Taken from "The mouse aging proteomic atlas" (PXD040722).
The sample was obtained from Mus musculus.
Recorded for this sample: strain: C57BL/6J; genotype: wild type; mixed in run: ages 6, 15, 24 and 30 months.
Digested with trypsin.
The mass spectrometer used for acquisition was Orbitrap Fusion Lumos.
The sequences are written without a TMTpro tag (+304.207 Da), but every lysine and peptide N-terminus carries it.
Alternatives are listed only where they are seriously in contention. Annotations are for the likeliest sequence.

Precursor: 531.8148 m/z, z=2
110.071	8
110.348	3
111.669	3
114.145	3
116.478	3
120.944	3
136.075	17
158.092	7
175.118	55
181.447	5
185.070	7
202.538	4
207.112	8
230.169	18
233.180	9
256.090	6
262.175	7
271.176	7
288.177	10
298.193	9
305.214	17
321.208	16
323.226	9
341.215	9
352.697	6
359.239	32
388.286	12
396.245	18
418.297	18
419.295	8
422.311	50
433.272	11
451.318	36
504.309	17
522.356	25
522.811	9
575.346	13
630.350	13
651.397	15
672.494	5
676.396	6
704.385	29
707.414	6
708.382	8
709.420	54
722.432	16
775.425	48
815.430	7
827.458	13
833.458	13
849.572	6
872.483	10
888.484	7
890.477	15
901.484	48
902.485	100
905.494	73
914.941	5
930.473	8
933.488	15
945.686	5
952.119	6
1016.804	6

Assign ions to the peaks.
175.118 [y1], 775.425 [b5], 359.239 [y3], 704.385 [b4], 305.214 [cleaved tag], 504.309 [b2], 630.350 [y6], 575.346 [b3], 433.272 [b1], 522.811 [precursor-H2O²⁺], 158.092 [y1-NH3], 271.176 [y2-NH3], 676.396 [a4]

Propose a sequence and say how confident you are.
QAAEAIR
Confidence: highly likely

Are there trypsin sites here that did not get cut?
No, none.

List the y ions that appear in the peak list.
y1, y3 and y6.

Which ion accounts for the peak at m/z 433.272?
That's b1 at m/z 433.272, in other words the first residue (Q), charge 1+.